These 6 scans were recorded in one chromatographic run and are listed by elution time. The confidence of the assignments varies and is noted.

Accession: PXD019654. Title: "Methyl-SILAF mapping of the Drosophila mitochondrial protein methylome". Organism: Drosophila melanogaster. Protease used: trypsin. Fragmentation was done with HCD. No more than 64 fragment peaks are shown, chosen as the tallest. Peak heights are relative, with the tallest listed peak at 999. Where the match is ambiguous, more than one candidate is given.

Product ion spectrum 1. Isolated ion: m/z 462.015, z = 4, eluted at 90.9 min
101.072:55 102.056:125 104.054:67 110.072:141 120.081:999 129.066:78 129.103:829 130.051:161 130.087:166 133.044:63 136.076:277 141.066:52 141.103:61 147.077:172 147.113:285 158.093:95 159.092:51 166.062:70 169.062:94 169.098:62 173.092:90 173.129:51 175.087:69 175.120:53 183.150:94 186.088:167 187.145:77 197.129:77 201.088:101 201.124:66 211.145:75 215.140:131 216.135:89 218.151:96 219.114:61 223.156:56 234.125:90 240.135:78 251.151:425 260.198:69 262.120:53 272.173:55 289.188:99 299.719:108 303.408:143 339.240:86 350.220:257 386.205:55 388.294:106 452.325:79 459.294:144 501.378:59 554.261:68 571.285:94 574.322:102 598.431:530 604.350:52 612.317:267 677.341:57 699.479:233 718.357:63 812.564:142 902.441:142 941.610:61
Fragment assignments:
120.08	immonium F
129.10	y1-18
598.43	y5
147.11	y1
699.48	y6
186.09	b2
130.09	y1-17
812.56	y7
102.06	immonium E
299.72	y5(2+)
388.29	y3
158.09	a2
169.06	b2-17
571.29	b6
339.24	int PIK
452.33	int PIKL
260.20	y2
554.26	b6-17
718.36	b7
941.61	y8
501.38	y4
386.21	int QKE
101.07	immonium Q
Candidate peptides:
1. GQKEGAFNAEITPIKLK as its M+1 isotope: 99%
Chemical formula: C83H138N22O25 | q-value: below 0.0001 | Source protein: HL08109p (Acaa, Q9VL70) | Measured neutral mass: 1844.031 Da (M+1 peak)

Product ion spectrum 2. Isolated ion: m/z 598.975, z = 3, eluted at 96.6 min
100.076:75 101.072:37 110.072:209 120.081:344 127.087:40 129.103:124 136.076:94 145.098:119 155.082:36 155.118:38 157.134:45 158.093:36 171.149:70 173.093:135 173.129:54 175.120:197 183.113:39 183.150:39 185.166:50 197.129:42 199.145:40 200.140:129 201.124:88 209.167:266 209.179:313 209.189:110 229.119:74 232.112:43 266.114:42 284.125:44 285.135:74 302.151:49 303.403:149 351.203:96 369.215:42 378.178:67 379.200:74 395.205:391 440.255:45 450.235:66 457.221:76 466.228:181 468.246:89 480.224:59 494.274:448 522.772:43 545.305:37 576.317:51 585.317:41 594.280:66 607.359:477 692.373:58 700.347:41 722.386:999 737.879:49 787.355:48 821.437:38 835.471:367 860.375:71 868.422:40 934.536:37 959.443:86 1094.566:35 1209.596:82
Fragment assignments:
722.39	y6
607.36	y5
494.27	y4
395.21	y3
835.47	y7
120.08	immonium F
110.07	immonium H
175.12	y1
173.09	b2
145.10	a2
136.08	immonium Y
201.12	int ID-28
959.44	b8
1209.60	y10
457.22	b4
229.12	int ID
285.14	int FH
860.38	b7
378.18	y3-17
594.28	b10(2+)
480.22	b8(2+)
737.88	y12(2+)
302.15	b3-18
585.32	b5
700.35	b6
934.54	y8
158.09	y1-17
155.08	b2-18
1094.57	y9
Candidate peptides:
1. ATFHKDC[+57.0215]VIDLVGYR as its M+1 isotope: 99%
Chemical formula: C80H124N22O23S | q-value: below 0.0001 | Source protein: 2-oxoglutarate dehydrogenase, mitochondrial (Ogdh1, A8JNU6) | Measured neutral mass: 1793.903 Da (M+1 peak)

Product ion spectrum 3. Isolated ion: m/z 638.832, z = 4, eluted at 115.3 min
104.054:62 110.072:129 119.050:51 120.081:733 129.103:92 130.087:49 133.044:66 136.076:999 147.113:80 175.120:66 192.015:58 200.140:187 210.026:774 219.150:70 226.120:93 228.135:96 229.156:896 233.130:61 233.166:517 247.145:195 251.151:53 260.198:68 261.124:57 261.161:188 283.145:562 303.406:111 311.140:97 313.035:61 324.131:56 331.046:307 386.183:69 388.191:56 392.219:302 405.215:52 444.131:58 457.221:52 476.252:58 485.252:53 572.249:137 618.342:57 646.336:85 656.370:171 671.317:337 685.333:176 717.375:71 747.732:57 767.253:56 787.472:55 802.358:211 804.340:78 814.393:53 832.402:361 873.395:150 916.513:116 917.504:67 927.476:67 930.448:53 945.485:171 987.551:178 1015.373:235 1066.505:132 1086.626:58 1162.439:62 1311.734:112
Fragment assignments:
136.08	immonium Y
120.08	immonium F
283.15	a2
987.55	y8
656.37	y12(2+)
110.07	immonium H
916.51	y7
1311.73	y12
311.14	b2
228.14	int GAV
226.12	int PGA
129.10	y1-18
147.11	y1
260.20	y2
1086.63	y9
747.73	y20(3+)
787.47	y6
130.09	y1-17
Candidate peptides:
1. YFEEQVGHHLPGAVAEELRELK as its M+1 isotope: 90%
Chemical formula: C115H175N31O35 | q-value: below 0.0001 | Source protein: Phosphoenolpyruvate carboxykinase [GTP] (Pepck2, Q7JXB5) | Measured neutral mass: 2551.299 Da (M+1 peak)

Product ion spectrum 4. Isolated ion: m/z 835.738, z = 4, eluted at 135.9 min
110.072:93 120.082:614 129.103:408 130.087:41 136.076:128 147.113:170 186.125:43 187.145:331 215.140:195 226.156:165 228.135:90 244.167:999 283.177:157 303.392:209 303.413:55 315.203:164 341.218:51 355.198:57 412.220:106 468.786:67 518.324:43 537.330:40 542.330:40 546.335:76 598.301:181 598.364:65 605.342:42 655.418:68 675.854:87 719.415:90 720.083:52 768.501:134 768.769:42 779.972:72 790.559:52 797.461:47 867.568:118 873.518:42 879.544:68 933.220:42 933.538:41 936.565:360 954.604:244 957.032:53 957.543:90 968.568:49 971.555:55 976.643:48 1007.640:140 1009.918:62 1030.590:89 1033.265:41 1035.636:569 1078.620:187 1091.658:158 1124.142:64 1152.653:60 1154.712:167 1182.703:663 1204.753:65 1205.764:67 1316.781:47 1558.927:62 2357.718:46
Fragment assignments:
244.17	y2
1182.70	b11
120.08	immonium F
1035.64	b10
129.10	y1-18
936.57	b9
187.15	a2
954.60	y9
215.14	b2
1078.62	y19(2+)
598.30	int PGKEW
147.11	y1
1154.71	a11
226.16	y2-18
315.20	y3
1091.66	y10
283.18	int PGK
1007.64	a10
768.50	y7
867.57	y8
412.22	int PGKE
110.07	immonium H
719.42	y19(3+)
228.14	int IN
546.34	y10(2+)
779.97	y14(2+)
879.54	b8
655.42	y6
1205.76	y11+i
468.79	b9(2+)
598.36	b5
1204.75	y11
1124.14	b20(2+)
1558.93	y14
355.20	int PEK
341.22	int LIN
797.46	b15(2+)
186.13	int GK
518.32	b10(2+)
605.34	int PEKLH
130.09	y1-17
537.33	y10-18(2+)
542.33	y5
Candidate peptides:
1. TLINRPALGVFPGKEWPEKLHSVLLNIAPK as its M+2 isotope: 99%
Chemical formula: C157H253N41O39 | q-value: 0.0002 | Source protein: 4-aminobutyrate--2-oxoglutarate transaminase (CG7433-RB, V5RLG1) | Measured neutral mass: 3338.923 Da (M+2 peak)

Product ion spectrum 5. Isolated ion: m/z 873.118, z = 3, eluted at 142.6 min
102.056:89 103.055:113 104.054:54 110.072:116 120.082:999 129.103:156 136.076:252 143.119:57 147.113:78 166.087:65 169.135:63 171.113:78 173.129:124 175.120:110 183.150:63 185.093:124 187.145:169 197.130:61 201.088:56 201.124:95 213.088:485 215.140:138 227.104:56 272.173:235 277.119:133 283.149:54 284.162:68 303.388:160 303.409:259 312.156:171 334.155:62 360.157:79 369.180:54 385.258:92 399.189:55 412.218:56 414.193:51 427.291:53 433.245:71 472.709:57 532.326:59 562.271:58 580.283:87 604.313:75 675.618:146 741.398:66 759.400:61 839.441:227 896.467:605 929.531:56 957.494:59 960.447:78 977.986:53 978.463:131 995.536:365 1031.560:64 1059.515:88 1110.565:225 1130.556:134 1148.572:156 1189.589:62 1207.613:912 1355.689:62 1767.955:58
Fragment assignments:
120.08	immonium F
1207.61	y11
896.47	y8
213.09	int PD
995.54	y9
136.08	immonium Y
272.17	y2
839.44	y7
1110.57	y10
312.16	int PDV
187.15	a2
1148.57	b11
215.14	b2
1130.56	b11-18
978.46	b9
185.09	int PD-28
175.12	y1
385.26	y3
102.06	immonium E
580.28	b5
360.16	int FPD
171.11	int IG
960.45	b9-18
604.31	y11(2+)
433.25	b4
197.13	b2-18
532.33	y4
562.27	b5-18
143.12	int IG-28
227.10	int PE
399.19	int PETA
104.05	immonium M
369.18	int PDVG
Candidate peptides:
1. TLFAM[+15.9949]PETAIGLFPDVGGSYFLPR as its M+2 isotope: 99%
Chemical formula: C123H183N27O34S | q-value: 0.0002 | Source protein: 3-hydroxyisobutyryl-CoA hydrolase, mitochondrial (Hibch, Q86BP1) | Measured neutral mass: 2616.332 Da (M+2 peak)

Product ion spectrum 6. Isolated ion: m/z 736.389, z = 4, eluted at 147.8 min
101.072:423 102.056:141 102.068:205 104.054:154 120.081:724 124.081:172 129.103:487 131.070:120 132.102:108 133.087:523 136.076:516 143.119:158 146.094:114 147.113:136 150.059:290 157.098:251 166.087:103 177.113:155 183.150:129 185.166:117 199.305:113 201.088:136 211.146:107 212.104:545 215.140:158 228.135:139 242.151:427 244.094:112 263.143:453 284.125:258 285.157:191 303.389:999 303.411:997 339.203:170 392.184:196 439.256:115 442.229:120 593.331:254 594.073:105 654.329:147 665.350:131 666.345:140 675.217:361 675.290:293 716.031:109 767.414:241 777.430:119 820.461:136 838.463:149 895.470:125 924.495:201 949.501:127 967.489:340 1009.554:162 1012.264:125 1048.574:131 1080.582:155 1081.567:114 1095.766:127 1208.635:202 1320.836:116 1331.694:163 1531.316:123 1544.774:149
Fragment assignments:
120.08	immonium F
136.08	immonium Y
129.10	a2
101.07	immonium Q
284.13	int PGE
593.33	y5
157.10	b2
392.18	int LDY
285.16	b3
339.20	int QPL
1331.69	y12
102.06	immonium E
666.35	y12(2+)
147.11	y1
820.46	y7
1048.57	y9
949.50	y8
439.26	int PLLD
Candidate peptides:
1. GVQPLLDAVLDYLPN[+0.9840]PGEVENLGFIEK as its M+2 isotope: 65%
2. GVQPLLDAVLDYLPNPGEVENLGFIEK as its M+3 isotope: 20%
3. something else: 15%
Source protein: Elongation factor G, mitochondrial (mEFG1, Q9VM33) | Measured neutral mass: 2941.527 Da (M+2 peak)